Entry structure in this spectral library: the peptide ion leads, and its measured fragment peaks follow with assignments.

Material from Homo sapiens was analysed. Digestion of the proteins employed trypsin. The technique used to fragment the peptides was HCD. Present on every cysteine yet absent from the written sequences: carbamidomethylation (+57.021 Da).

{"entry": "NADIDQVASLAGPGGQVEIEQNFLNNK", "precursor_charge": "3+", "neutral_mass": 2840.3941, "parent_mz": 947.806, "MZ": [101.071, 120.081, 129.102, 136.076, 147.113, 175.119, 186.087, 201.124, 261.156, 301.114, 340.160, 375.198, 397.181, 414.197, 430.145, 488.282, 543.226, 583.346, 614.263, 625.292, 635.350, 685.300, 749.395, 756.350, 798.390, 827.387, 843.925, 872.437, 877.451, 907.960, 930.492, 938.464, 997.400, 1006.492, 1009.495, 1081.515, 1098.534, 1119.578, 1248.619, 1347.688], "intensity": [30, 54, 54, 28, 51, 30, 88, 25, 55, 54, 44, 100, 39, 43, 42, 53, 36, 27, 52, 28, 35, 62, 46, 62, 30, 35, 57, 74, 42, 30, 38, 30, 35, 73, 25, 25, 26, 51, 76, 32], "ann": ["Imm-Q", "Imm-F", "y1-H2O", "", "y1", "", "b2", "int(SL)", "y2", "b3", "int(PGGQ)", "y3", "", "b4", "", "y4", "", "", "", "", "y5", "", "y6", "b7", "", "b8", "y15++", "y16++", "y7", "y17++", "", "", "", "y8", "b10-H2O", "b11-NH3", "b11", "y9", "y10", "y11"]}
Confidence: confident, 99%